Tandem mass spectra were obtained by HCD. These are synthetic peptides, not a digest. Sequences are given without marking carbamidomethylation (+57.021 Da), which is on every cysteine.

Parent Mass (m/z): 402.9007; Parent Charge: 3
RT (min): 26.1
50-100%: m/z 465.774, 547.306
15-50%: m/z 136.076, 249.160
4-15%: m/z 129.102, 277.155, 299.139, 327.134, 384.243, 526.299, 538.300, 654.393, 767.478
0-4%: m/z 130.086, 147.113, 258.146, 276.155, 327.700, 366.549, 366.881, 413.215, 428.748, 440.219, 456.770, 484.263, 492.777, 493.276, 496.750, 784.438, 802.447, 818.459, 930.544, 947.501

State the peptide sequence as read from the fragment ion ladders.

The neutral mass of the precursor (m/z 402.9007, 3+) is 1205.680 Da.

Here is the y series, read from the C-terminus and starting from water plus a proton (19.018):
y1 147.113: +128.095 = K
y2 276.155: +129.042 = E
y3 413.215: +137.060 = H
y4 526.299: +113.084 = L/I
y5 654.393: +128.094 = K
y6 767.478: +113.085 = L/I
y7 930.544: +163.066 = Y
Last y ion to whole peptide (MH+): 276.14 = a gap consistent with L/I + Y

b series from the N-terminal end, starting value H+ (1.007):
b2 277.155: +276.148 = a gap consistent with L/I + Y
b3 440.219: +163.064 = Y

Together the steps give {276.148}YLKLHEK, with each open stretch written as its mass. L = Leu or Ile.

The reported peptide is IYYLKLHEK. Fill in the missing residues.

IY accounts for the 276.148 gap (calc. 276.147).
Its calculated mass is 1205.681 Da, and the precursor gives 1205.680.

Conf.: confident
Interpreted peaks: y_1-H2O (129.102), y_1-NH3 (130.086), immonium Y (136.076), y_1 (147.113), a_2 (249.160), y_2-H2O (258.146), y_2 (276.155), b_2 (277.155), internal-YY-CO (299.139), internal-YY (327.134), y_5++ (327.700), y_6++ (384.243), y_3 (413.215), b_3 (440.219), y_7-H2O++ (456.770), y_7++ (465.774), y_4 (526.299), y_8-H2O++ (538.300), y_8++ (547.306), y_5 (654.393), y_6 (767.478), y_7 (930.544)